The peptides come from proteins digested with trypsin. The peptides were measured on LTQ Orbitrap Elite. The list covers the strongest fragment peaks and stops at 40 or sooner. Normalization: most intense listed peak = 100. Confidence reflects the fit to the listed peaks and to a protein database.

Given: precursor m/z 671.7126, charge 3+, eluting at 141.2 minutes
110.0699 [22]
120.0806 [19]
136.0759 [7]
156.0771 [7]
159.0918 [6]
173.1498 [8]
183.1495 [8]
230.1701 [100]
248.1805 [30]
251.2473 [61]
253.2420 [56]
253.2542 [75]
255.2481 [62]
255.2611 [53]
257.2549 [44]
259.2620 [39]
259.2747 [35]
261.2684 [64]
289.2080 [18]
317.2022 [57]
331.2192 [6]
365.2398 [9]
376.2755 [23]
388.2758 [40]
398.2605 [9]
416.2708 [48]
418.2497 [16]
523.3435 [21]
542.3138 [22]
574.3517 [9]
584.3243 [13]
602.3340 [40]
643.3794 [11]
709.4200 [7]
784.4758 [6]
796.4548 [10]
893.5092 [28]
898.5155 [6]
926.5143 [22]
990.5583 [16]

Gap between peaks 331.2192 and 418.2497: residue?
The difference is 87.0305, which corresponds to serine (S), residue mass 87.0320.

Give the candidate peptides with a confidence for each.
1. (+229.16)-TSPSPIGGPPPSWFK(+229.16) [very strong]

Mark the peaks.
120.0806 immonium F, 159.0918 immonium W, 230.1701 intact tag, 331.2192 b1, 376.2755 y1, 418.2497 b2, 523.3435 y2, 584.3243 b4-H2O, 602.3340 b4, 709.4200 y3, 796.4548 y4, 893.5092 y5, 898.5155 a8, 926.5143 b8, 990.5583 y6